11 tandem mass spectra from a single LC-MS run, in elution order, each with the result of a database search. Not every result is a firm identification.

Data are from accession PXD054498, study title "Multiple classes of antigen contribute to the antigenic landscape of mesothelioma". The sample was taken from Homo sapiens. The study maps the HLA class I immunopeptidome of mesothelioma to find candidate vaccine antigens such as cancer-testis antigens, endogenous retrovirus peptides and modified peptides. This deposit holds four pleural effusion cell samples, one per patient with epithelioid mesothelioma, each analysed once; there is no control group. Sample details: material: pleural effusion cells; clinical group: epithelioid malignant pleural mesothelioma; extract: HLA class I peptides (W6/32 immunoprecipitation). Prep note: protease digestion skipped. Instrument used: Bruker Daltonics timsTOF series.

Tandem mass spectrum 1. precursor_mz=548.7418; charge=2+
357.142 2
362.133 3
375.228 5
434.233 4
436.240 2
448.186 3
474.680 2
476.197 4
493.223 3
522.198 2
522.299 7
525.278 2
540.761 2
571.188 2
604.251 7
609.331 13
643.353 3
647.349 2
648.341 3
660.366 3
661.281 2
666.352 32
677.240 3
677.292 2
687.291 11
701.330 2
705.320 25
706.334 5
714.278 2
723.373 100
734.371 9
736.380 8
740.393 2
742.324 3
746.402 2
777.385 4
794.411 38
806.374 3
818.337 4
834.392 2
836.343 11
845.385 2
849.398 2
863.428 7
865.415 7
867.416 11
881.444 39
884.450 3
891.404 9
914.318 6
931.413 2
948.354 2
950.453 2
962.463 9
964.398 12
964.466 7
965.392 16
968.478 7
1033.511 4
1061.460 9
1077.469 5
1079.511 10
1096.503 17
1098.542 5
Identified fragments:
474.68,b8-NH3^2+
476.20,b4
493.22,y4
604.25,b5
687.29,b6-H2O
705.32,b6
706.33,b6 13C
818.34,b7-H2O
836.34,b7
845.39,y7
948.35,b8-NH3
964.40,y8-H2O
965.39,b8
Proposed sequence: NHSHQTMEL
Posterior probability: 90%
Probably mixed in: MPMSNVGTTR/2 at m/z 547.26, with y4 434.23, y6 647.35, y7 734.37, y8 865.42, y9 962.46

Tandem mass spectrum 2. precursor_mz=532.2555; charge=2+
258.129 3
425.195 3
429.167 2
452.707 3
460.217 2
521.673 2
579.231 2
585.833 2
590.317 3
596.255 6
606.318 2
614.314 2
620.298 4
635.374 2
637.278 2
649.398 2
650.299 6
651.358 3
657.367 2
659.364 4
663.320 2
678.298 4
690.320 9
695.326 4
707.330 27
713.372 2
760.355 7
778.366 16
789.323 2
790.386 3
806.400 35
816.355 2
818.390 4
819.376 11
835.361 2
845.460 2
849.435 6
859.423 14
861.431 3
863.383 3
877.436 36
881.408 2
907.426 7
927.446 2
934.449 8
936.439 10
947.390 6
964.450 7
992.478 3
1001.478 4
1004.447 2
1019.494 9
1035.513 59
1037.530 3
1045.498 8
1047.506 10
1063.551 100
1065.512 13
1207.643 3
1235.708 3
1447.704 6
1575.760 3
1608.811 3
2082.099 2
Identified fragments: none
Proposed sequence: no peptide assigned

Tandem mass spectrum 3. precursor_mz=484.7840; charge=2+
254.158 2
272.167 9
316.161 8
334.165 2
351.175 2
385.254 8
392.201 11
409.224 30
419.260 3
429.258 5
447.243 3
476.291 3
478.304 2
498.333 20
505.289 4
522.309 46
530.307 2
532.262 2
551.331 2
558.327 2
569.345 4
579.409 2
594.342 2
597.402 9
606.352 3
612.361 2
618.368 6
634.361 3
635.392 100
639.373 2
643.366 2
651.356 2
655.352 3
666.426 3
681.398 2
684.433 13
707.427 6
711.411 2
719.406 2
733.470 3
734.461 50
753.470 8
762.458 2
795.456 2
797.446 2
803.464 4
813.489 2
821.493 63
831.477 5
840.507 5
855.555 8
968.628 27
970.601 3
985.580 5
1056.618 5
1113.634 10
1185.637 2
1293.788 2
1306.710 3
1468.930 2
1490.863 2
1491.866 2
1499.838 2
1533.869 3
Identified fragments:
254.16,internal PR
316.16,b3-H2O
334.17,b3
392.20,y3-NH3
409.22,y3
505.29,y4-NH3
522.31,y4
618.37,y5-NH3
635.39,y5
639.37,b6-H2O
734.46,y6
803.46,y7-H2O
813.49,b7
821.49,y7
Proposed sequence: FSVLLPRH
Posterior probability: 98%

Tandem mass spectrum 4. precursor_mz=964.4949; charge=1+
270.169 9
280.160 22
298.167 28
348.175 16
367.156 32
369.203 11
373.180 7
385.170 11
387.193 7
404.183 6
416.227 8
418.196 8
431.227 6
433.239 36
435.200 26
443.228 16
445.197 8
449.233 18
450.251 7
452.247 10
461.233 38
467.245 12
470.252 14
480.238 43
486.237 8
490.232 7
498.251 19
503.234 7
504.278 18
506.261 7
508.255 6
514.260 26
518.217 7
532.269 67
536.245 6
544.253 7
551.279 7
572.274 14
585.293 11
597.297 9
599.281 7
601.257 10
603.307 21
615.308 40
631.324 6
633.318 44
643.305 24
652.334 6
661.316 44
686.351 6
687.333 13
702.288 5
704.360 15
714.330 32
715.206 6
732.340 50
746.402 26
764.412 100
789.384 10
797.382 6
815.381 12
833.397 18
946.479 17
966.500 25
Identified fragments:
367.16,b4-H2O
385.17,b4
449.23,y4-H2O
461.23,internal PSIY
467.25,y4
470.25,a5
480.24,b5-H2O
498.25,b5
532.27,internal PSIYA
633.32,a6
643.31,b6-H2O
661.32,b6
746.40,y7-H2O
764.41,y7
815.38,b8-H2O
833.40,b8
946.48,precursor-H2O
Proposed sequence: AEPSIYATL
Posterior probability: 98%

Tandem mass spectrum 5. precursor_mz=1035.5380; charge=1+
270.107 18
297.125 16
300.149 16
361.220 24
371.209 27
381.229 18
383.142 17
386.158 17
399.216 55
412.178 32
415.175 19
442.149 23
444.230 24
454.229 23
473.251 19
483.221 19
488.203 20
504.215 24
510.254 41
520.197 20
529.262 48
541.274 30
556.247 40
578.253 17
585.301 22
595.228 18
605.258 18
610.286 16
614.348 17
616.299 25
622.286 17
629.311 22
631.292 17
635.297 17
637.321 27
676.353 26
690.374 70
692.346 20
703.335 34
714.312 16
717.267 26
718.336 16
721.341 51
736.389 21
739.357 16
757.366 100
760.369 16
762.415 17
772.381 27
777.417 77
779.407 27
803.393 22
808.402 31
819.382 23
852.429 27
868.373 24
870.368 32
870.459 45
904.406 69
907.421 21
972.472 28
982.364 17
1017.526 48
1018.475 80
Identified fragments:
300.15,b3
399.22,b4
637.32,y6
736.39,y7
739.36,b8-H2O
757.37,b8
852.43,b9-H2O
870.46,b9
1017.53,precursor-H2O
1018.48,precursor-NH3
Proposed sequence: EVAVAGTELF
Posterior probability: 90%

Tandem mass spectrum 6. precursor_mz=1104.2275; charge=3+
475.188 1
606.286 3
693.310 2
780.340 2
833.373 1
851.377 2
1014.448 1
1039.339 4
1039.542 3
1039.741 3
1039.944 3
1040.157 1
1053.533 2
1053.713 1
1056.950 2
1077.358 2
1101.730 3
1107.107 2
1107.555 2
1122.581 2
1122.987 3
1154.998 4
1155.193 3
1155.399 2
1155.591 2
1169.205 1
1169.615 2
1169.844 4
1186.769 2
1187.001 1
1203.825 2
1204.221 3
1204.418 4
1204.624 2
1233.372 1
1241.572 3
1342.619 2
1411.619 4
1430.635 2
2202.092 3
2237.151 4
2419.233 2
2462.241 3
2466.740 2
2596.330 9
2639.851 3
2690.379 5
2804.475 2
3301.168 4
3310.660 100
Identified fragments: none
Proposed sequence: no reliable match

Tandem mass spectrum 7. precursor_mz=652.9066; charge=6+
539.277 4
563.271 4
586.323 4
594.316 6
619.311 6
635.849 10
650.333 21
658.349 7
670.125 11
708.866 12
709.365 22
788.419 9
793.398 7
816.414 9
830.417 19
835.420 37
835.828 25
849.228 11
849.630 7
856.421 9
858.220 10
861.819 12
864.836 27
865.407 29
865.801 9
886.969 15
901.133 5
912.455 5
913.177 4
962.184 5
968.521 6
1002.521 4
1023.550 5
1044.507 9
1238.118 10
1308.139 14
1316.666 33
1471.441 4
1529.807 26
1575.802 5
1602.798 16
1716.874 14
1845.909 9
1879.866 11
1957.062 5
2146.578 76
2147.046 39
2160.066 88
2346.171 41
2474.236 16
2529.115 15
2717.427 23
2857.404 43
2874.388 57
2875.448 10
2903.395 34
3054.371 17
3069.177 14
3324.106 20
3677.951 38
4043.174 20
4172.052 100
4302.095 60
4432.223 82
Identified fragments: none
Proposed sequence: no peptide assigned

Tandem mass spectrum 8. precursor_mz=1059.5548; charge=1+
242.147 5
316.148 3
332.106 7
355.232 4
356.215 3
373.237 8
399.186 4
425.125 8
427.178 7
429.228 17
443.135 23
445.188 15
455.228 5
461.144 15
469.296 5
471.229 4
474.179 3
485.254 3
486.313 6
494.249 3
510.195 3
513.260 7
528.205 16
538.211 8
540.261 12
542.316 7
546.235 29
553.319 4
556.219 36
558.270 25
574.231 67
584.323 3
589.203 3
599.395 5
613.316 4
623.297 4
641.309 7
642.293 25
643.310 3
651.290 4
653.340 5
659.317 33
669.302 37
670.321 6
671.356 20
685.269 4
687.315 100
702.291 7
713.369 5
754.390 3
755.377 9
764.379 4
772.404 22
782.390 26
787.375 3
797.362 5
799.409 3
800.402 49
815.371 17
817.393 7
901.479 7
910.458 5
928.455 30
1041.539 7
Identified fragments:
242.15,y2-H2O
332.11,b3
355.23,y3-H2O
356.22,internal ELL
373.24,y3
443.14,b4-H2O
445.19,internal DSEL
461.14,b4
469.30,y4-NH3
486.31,y4
546.24,a5
556.22,b5-H2O
574.23,b5
599.40,y5
659.32,a6
669.30,b6-H2O
687.32,b6
772.40,a7
782.39,b7-H2O
800.40,b7
910.46,b8-H2O
928.46,b8
1041.54,precursor-H2O
Proposed sequence: EDSELLLQI
Posterior probability: 80%
Close rivals: EESDLLLQI (confidence 5%)
Another sequence also explains some of the peaks.

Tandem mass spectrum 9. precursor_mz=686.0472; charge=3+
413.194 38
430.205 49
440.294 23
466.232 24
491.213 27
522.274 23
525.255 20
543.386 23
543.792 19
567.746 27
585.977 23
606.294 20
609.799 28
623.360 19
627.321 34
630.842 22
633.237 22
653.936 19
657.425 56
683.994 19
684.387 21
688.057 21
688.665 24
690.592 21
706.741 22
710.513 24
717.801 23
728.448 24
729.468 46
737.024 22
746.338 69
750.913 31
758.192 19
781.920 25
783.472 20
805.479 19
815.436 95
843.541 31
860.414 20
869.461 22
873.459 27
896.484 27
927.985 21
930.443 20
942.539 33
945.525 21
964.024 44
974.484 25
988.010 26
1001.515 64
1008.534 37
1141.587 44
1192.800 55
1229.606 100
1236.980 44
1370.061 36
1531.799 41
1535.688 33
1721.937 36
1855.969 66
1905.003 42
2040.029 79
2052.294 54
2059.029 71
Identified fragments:
440.29,b4
543.39,y5
606.29,b11-H2O^2+
657.43,y6
728.45,y7
815.44,b7
869.46,b16-NH3^2+
930.44,b8
942.54,y9
1001.52,b9
1229.61,b11
Proposed sequence: VRLAPDYDALDVANKIGII
Posterior probability: 99%

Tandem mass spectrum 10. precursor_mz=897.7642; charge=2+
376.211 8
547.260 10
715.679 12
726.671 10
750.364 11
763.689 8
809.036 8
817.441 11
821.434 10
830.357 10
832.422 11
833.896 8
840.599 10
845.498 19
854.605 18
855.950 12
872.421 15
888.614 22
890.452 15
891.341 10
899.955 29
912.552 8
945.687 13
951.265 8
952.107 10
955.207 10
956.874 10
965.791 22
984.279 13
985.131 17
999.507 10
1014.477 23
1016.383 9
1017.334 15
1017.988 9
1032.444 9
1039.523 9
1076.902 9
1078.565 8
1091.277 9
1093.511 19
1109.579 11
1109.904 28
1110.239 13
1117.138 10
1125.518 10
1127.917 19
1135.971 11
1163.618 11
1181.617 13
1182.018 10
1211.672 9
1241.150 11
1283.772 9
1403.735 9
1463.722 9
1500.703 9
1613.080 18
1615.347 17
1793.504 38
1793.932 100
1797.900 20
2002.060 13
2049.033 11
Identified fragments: none
Proposed sequence: none found

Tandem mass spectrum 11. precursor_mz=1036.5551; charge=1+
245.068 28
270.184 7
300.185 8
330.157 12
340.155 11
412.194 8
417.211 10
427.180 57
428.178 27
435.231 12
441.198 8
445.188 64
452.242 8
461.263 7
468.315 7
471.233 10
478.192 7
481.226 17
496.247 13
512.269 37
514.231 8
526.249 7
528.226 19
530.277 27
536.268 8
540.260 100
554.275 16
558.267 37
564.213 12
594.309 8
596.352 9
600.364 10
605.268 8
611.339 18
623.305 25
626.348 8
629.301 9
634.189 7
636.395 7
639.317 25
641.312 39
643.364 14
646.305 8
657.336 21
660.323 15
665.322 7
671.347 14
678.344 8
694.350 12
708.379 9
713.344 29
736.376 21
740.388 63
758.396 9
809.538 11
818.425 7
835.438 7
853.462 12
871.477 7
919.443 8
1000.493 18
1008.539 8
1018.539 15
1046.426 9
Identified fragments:
245.07,b2
300.19,internal SLV
330.16,a3
427.18,b4-H2O
428.18,b4-H2O 13C
445.19,b4
461.26,y4-H2O
530.28,a5
540.26,b5-H2O
558.27,b5
639.32,b6-H2O
657.34,b6
740.39,b7-H2O
758.40,b7
853.46,b8-H2O
871.48,b8
1018.54,precursor-H2O
Proposed sequence: DELSLVTLF
Posterior probability: 95%